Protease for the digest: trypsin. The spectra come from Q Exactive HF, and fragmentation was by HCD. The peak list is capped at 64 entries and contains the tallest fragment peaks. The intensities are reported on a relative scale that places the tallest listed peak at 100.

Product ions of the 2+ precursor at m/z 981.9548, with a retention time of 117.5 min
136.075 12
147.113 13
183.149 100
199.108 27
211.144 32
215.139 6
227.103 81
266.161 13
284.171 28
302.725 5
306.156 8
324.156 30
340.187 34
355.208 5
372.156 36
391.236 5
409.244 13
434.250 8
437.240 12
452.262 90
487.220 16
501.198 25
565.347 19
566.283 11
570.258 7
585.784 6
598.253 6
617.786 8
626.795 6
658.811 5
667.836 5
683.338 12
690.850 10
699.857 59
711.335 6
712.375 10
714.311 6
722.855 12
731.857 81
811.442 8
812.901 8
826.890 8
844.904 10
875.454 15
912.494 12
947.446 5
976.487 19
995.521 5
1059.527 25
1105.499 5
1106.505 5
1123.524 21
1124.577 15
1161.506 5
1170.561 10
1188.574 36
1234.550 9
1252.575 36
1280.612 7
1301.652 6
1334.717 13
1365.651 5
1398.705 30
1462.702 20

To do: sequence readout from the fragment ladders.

The precursor sits at m/z 981.9548 with charge 2+, so the neutral mass is 1961.895 Da.

y-ion ladder, read starting at the C-terminus, from H2O plus a proton (19.018):
y1 147.113: +128.095 = K
y2 284.171: +137.058 = H
y3 355.208: +71.037 = A
y4 452.262: +97.054 = P
y5 565.347: +113.085 = L/I
y6 712.375: +147.028 = M(+15.99)
y7 875.454: +163.079 = Y
y8 976.487: +101.033 = T
y9 1123.524: +147.037 = M(+15.99)
y10 1252.575: +129.051 = E
y11 1365.651: +113.076 = L/I
y12 1462.702: +97.051 = P
How far from the last y ion to MH+? 500.20 = a gap of unknown composition

From the N-terminus, the b series, with one proton (1.007) as its origin:
b? 372.156: +371.149 = a gap of unknown composition
b? 501.198: +129.042 = E
b? 598.253: +97.055 = P
b? 711.335: +113.082 = L/I

Putting the steps together: {371.149}EPLEM[+15.9949]TYM[+15.9949]LPAHK. This is not a full sequence. L stands for leucine or isoleucine, which have the same mass.

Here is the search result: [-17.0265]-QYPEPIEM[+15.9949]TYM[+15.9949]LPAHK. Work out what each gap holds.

371.149 Da is [-17.0265]-QYP, whose residues add up to 371.148.
Total: 1961.890 Da calculated, 1961.895 Da from the precursor.

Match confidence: firm, 99%
Peak identities: 136.075: imm Y; 147.113: y1; 183.149: PI-CO internal; 199.108: PE-CO internal; 211.144: PI internal; 227.103: PE internal; 266.161: y2-H2O; 284.171: y2; 306.156: PAH internal; 324.156: PEP internal; 340.187: EPI internal; 355.208: y3; 372.156: b3; 434.250: y4-H2O; 437.240: PEPI internal; 452.262: y4; 487.220: YPEP internal; 501.198: b4; 565.347: y5; 566.283: PEPIE internal; 570.258: a5; 598.253: b5; 617.786: y10-H2O^2+; 626.795: y10^2+; 683.338: y11^2+; 699.857: y12-CH4SO^2+; 711.335: b6; 712.375: y6; 722.855: y12-H2O^2+; 731.857: y12^2+; 811.442: y7-CH4SO; 812.901: y14-CH4SO^2+; 844.904: y14^2+; 875.454: y7; 912.494: y8-CH4SO; 976.487: y8; 1059.527: y9-CH4SO; 1105.499: y9-H2O; 1106.505: y9-NH3; 1123.524: y9; 1188.574: y10-CH4SO; 1234.550: y10-H2O; 1252.575: y10; 1301.652: y11-CH4SO; 1365.651: y11; 1398.705: y12-CH4SO; 1462.702: y12